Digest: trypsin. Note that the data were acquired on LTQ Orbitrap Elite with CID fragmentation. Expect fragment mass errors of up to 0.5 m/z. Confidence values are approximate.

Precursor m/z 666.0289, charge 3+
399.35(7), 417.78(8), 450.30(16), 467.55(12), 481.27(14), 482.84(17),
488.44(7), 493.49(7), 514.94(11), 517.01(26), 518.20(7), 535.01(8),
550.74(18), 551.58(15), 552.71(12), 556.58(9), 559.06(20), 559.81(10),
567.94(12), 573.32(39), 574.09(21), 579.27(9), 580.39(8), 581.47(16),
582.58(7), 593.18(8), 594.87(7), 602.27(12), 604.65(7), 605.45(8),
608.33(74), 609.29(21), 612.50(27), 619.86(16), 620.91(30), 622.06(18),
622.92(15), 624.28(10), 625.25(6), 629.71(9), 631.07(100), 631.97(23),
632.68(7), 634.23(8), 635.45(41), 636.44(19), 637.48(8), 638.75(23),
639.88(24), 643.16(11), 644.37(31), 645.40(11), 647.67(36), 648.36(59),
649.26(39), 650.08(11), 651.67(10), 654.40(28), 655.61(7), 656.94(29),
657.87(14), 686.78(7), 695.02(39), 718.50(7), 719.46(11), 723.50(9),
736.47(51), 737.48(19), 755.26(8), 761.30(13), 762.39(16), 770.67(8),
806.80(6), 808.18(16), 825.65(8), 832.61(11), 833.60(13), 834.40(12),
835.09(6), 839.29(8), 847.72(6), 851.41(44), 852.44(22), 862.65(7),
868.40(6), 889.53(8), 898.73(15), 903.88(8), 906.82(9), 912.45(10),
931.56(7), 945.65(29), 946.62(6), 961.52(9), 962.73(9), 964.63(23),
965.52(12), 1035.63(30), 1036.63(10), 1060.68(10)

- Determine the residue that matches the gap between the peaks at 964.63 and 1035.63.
  Difference 71.00, in line with alanine (A) (residue mass 71.04).

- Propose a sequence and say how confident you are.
  1) TVEKKYIVALDQGTTSSR, probability 99%

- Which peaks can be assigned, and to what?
  y4+ at 450.30, y6+ at 608.33, y7+ at 736.47, y8+ at 851.41, y9+ at 964.63, y10+ at 1035.63, y11++ at 567.94, y16++ at 898.73, b7+ at 862.65, b8+ at 961.52, b9++ at 517.01, b10++ at 573.32, b11++ at 631.07, b12++ at 695.02, b13++ at 723.50, y7-H2O+ at 718.50, y9++ or b13+++ at 482.84, y6+ M+1 at 609.29, y7+ M+1 at 737.48, y8+ M+1 at 852.44, y9+ M+1 at 965.52, y10+ M+1 at 1036.63